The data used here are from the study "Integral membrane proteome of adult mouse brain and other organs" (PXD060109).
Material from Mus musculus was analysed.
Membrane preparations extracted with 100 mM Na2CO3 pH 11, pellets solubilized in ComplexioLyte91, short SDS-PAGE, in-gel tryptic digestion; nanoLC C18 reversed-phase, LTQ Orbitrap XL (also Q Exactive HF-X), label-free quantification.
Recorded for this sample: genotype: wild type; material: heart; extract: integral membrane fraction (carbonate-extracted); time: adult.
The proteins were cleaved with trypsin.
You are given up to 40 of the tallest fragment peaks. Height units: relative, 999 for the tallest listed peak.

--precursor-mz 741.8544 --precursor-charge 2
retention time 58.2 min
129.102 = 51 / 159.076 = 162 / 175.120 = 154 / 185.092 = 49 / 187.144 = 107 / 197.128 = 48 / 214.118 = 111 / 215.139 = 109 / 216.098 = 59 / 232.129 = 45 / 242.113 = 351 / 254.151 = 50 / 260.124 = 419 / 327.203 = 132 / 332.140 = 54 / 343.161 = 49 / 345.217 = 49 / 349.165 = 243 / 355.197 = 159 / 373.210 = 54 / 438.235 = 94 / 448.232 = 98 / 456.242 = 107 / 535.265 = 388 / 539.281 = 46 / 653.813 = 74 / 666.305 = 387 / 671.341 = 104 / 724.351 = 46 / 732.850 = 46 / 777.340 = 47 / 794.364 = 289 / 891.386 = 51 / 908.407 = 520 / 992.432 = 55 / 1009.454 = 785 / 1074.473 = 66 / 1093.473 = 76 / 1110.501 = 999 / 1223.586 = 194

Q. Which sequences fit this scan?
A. TGTLTTNQMSVC(+71.04)R (probable, 90%)

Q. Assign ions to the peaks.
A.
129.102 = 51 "?" / 159.076 = 162 "b(2)" / 175.120 = 154 "y(1)" / 185.092 = 49 "?" / 187.144 = 107 "internal TL-CO" / 197.128 = 48 "internal TL-H2O" / 214.118 = 111 "?" / 215.139 = 109 "internal TL" / 216.098 = 59 "internal TN" / 232.129 = 45 "a(3)" / 242.113 = 351 "b(3)-H2O" / 254.151 = 50 "?" / 260.124 = 419 "b(3)" / 327.203 = 132 "?" / 332.140 = 54 "y(2)-NH3" / 343.161 = 49 "?" / 345.217 = 49 "?" / 349.165 = 243 "y(2)" / 355.197 = 159 "b(4)-H2O" / 373.210 = 54 "b(4)" / 438.235 = 94 "?" / 448.232 = 98 "y(3)" / 456.242 = 107 "b(5)-H2O" / 535.265 = 388 "y(4)" / 539.281 = 46 "?" / 653.813 = 74 "y(11)-H2O++" / 666.305 = 387 "y(5)" / 671.341 = 104 "b(7)-H2O" / 724.351 = 46 "?" / 732.850 = 46 "precursor-H2O++" / 777.340 = 47 "y(6)-NH3" / 794.364 = 289 "y(6)" / 891.386 = 51 "y(7)-NH3" / 908.407 = 520 "y(7)" / 992.432 = 55 "y(8)-NH3" / 1009.454 = 785 "y(8)" / 1074.473 = 66 "?" / 1093.473 = 76 "y(9)-NH3" / 1110.501 = 999 "y(9)" / 1223.586 = 194 "y(10)"

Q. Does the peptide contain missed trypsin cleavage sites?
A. There are none.

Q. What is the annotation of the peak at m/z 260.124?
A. Ion b(3) is the peak at m/z 260.124: the first 3 residues (TGT), charge 1+.

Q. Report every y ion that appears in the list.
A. y1, y2, y3, y4, y5, y6, y7, y8, y9 and y10.

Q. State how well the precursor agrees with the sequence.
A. The deviation from the calculated m/z of 741.8556 is -1.6 ppm.